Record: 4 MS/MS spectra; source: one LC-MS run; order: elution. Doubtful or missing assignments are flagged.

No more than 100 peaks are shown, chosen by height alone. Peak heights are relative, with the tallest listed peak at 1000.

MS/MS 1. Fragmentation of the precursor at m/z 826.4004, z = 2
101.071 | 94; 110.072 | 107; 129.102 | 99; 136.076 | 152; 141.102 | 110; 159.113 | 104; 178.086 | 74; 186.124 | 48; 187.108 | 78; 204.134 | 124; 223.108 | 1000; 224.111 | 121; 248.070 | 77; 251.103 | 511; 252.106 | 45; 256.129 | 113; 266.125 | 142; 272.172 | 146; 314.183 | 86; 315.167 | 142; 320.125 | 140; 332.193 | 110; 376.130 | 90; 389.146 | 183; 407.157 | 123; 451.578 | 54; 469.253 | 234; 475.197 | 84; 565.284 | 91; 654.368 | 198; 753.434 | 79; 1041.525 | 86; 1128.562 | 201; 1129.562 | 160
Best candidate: SYSSVSC[+57.0215]QVK[+57.0215]HQGK
Reliability: favoured, 70%
Close rivals: something else (outside chance, 30%)
Interpreted peaks: 101.071 [Q immonium] | 110.072 [H immonium] | 129.102 [y1-H2O] | 136.076 [Y immonium] | 186.124 [y2-H2O] | 187.108 [y2-NH3] | 204.134 [y2] | 223.108 [a2] | 224.111 [a2 iso1] | 248.070 [internal SC[+57.0215]] | 251.103 [b2] | 252.106 [b2 iso1] | 266.125 [internal HQ] | 314.183 [y3-H2O] | 315.167 [y3-NH3] | 320.125 [b3-H2O] | 332.193 [y3] | 376.130 [internal SC[+57.0215]Q] | 407.157 [b4-H2O] | 469.253 [y4] | 475.197 [internal VSC[+57.0215]Q] | 654.368 [y5] | 753.434 [y6] | 1041.525 [y8] | 1128.562 [y9] | 1129.562 [y9 iso1]

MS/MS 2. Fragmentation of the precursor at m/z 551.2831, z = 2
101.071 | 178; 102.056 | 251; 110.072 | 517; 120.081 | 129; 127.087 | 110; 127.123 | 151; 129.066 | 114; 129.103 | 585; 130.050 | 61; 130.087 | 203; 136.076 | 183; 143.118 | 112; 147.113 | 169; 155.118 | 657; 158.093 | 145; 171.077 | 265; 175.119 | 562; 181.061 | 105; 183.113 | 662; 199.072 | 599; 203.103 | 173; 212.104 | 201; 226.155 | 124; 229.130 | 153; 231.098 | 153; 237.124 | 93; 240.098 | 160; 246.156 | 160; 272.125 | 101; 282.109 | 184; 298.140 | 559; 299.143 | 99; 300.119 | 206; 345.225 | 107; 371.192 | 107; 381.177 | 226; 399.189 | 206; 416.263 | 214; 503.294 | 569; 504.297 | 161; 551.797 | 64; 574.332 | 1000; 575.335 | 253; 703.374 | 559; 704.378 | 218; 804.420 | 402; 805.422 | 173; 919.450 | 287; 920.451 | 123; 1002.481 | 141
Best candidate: [+26.0157]-VGDTEASAVAR
Reliability: favoured, 80%
Close rivals: something else (outside chance, 20%)
Interpreted peaks: 102.056 [E immonium] | 155.118 [a2] | 158.093 [y1-NH3] | 175.119 [y1] | 183.113 [b2] | 203.103 [internal TE-CO] | 229.130 [y2-NH3] | 231.098 [internal TE] | 246.156 [y2] | 298.140 [b3] | 299.143 [b3 iso1] | 345.225 [y3] | 371.192 [a4] | 381.177 [b4-H2O] | 399.189 [b4] | 416.263 [y4] | 503.294 [y5] | 504.297 [y5 iso1] | 574.332 [y6] | 575.335 [y6 iso1] | 703.374 [y7] | 704.378 [y7 iso1] | 804.420 [y8] | 805.422 [y8 iso1] | 919.450 [y9] | 920.451 [y9 iso1]

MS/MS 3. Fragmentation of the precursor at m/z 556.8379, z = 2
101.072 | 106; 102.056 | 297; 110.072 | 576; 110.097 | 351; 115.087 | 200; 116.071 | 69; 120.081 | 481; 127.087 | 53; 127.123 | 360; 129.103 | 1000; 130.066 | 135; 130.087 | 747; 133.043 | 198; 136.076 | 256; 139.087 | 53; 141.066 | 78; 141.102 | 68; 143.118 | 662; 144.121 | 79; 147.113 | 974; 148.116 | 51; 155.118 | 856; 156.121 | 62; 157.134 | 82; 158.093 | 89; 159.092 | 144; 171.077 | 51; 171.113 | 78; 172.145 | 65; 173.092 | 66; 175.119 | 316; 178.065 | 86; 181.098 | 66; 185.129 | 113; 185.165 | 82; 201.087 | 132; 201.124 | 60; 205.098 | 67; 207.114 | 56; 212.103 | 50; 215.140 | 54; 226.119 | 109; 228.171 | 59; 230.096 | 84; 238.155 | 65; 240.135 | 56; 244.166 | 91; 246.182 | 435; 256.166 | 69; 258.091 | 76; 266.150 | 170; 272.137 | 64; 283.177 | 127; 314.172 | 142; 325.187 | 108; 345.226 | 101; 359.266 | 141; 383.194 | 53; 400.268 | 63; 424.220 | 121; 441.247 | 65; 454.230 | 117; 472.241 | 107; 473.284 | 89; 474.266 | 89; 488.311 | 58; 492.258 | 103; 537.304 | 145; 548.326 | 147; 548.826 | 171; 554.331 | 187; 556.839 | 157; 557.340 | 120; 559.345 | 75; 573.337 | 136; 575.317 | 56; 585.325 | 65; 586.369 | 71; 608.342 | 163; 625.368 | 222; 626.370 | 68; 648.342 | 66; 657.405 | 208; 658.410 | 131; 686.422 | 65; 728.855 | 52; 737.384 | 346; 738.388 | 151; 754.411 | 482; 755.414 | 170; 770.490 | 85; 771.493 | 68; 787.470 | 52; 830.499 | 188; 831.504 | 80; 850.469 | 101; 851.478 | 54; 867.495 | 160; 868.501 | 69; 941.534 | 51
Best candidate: [+26.0157]-KQSALAELVK
Reliability: probable, 90%
Matched intensity: 55% | Cleavages seen: 8 of 9
Interpreted peaks: 101.072 [Q immonium] | 102.056 [E immonium] | 127.123 [a1] | 129.103 [y1-H2O] | 130.087 [y1-NH3] | 147.113 [y1] | 148.116 [y1 iso1] | 155.118 [b1] | 156.121 [b1 iso1] | 228.171 [y2-H2O] | 246.182 [y2] | 256.166 [internal ALA] | 266.150 [b2-NH3] | 283.177 [b2] | 314.172 [internal LAE] | 359.266 [y3] | 424.220 [b4-NH3] | 441.247 [b4] | 488.311 [y4] | 537.304 [b5-NH3] | 548.326 [precursor-NH3++] | 548.826 [precursor-NH3++ iso1] | 554.331 [b5] | 556.839 [precursor++] | 557.340 [precursor++ iso1] | 559.345 [y5] | 608.342 [b6-NH3] | 625.368 [b6] | 626.370 [b6 iso1] | 737.384 [b7-NH3] | 738.388 [b7-NH3 iso1] | 754.411 [b7] | 755.414 [b7 iso1] | 830.499 [y8] | 831.504 [y8 iso1] | 850.469 [b8-NH3] | 851.478 [b8-NH3 iso1] | 867.495 [b8] | 868.501 [b8 iso1] | 941.534 [y9-NH3]

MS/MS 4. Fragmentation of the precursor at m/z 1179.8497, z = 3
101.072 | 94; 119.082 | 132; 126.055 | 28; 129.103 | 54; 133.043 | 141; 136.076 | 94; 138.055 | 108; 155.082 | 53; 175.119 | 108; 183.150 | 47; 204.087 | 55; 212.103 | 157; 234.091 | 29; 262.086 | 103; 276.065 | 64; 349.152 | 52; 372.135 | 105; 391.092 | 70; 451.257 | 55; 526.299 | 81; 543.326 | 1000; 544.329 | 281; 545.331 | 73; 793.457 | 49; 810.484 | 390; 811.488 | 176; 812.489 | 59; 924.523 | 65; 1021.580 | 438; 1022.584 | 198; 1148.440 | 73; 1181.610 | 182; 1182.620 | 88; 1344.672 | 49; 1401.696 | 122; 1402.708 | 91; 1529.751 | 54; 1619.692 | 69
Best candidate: TC[+57.0215]QEN[+0.9840]GRWDGQTAIC[+57.0215]DDGAGYC[+57.0215]PNPGIPLGTR
Reliability: probable, 85%
Close rivals: something else (outside chance, 15%)
Matched intensity: 89% | Cleavages seen: 11 of 31
Interpreted peaks: 101.072 [Q immonium] | 133.043 [C(cam) immonium] | 136.076 [Y immonium] | 155.082 [internal PG] | 175.119 [y1] | 212.103 [internal PN] | 234.091 [a2] | 262.086 [b2] | 276.065 [internal C[+57.0215]D] | 349.152 [internal GAGY] | 372.135 [b3-H2O] | 391.092 [internal C[+57.0215]DD] | 526.299 [y5-NH3] | 543.326 [y5] | 544.329 [y5 iso1] | 545.331 [y5 iso2] | 793.457 [y8-NH3] | 810.484 [y8] | 811.488 [y8 iso1] | 812.489 [y8 iso2] | 924.523 [y9] | 1021.580 [y10] | 1022.584 [y10 iso1] | 1148.440 [b9] | 1181.610 [y11] | 1182.620 [y11 iso1] | 1344.672 [y12] | 1401.696 [y13] | 1402.708 [y13 iso1] | 1529.751 [y15]

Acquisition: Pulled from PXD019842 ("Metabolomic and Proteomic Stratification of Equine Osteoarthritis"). Sample source (organism): Equus caballus. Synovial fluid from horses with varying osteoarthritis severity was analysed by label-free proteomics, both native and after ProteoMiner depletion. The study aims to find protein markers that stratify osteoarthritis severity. Experimental condition: material: synovial fluid; extract: native (no depletion). Proteins were cut into peptides with trypsin. Instrument used: Q Exactive.